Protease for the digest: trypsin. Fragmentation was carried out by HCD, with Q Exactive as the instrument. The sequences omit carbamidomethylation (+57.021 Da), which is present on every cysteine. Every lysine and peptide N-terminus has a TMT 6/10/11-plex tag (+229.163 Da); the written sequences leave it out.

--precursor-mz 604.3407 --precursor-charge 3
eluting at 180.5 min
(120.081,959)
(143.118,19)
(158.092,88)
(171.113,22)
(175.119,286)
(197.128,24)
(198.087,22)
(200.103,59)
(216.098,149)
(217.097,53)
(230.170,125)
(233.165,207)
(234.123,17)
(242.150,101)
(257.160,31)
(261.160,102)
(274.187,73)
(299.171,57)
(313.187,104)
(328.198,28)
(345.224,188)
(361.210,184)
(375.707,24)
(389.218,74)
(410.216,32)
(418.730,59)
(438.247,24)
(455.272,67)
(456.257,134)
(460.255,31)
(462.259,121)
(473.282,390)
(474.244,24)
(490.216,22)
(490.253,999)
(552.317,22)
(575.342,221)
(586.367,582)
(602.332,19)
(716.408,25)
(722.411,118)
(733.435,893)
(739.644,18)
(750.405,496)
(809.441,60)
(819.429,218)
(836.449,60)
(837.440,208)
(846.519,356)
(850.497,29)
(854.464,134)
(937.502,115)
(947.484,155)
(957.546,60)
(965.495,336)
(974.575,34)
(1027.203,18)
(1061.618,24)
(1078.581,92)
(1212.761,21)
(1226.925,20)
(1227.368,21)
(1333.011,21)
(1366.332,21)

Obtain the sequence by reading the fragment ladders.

The precursor m/z of 604.3407 at charge 3+ translates to a neutral mass of 1810.000 Da.

y ions: C-terminus first, starting mass water plus a proton (19.018):
y1 175.119: +156.101 = R
y2 274.187: +99.068 = V
y3 345.224: +71.037 = A
y4 473.282: +128.058 = Q
y5 586.367: +113.085 = L/I
y6 733.435: +147.068 = F
y7 846.519: +113.084 = L/I
y8 974.575: +128.056 = Q
y9 1061.618: +87.043 = S
How far from the last y ion to MH+? 749.39 = residues not identified by this step

The b series is read from the N-terminus and starts from a proton (1.007):
b1 361.210: +360.203 = M with the terminal +229.16
b2 490.253: +129.043 = E
b4 750.405: +260.152 = a gap, perhaps F + L/I
b5 837.440: +87.035 = S
b6 965.495: +128.055 = Q
b7 1078.581: +113.086 = L/I

That gives ME(260.152 Da)SQLFLQAVR; these steps do not settle the rest. Leu and Ile weigh the same, so both are written L.

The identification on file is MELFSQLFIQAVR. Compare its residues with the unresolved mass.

LF accounts for the 260.152 gap (calc. 260.152).
Total: 1810.001 Da calculated, 1810.000 Da from the precursor.

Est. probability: 99%
Annotation: imm(F) (120.081), internal-AV-CO (143.118), y1-NH3 (158.092), internal-AV (171.113), y1 (175.119), internal-SQ-H2O (198.087), internal-QA (200.103), internal-SQ (216.098), tag ion (230.170), internal-LF-CO (233.165), internal-QL (242.150), y2-NH3 (257.160), internal-LF (261.160), y2 (274.187), internal-QAV (299.171), internal-IQA (313.187), y3-NH3 (328.198), y3 (345.224), b1 (361.210), internal-QLF (389.218), y4-H2O (455.272), y4-NH3 (456.257), internal-FIQA (460.255), a2 (462.259), y4 (473.282), b2 (490.253), a3 (575.342), y5 (586.367), y6-NH3 (716.408), a4 (722.411), y6 (733.435), b4 (750.405), a5 (809.441), b5-H2O (819.429), b5 (837.440), y7 (846.519), a6 (937.502), b6-H2O (947.484), y8-NH3 (957.546), b6 (965.495), y8 (974.575), y9 (1061.618), b7 (1078.581)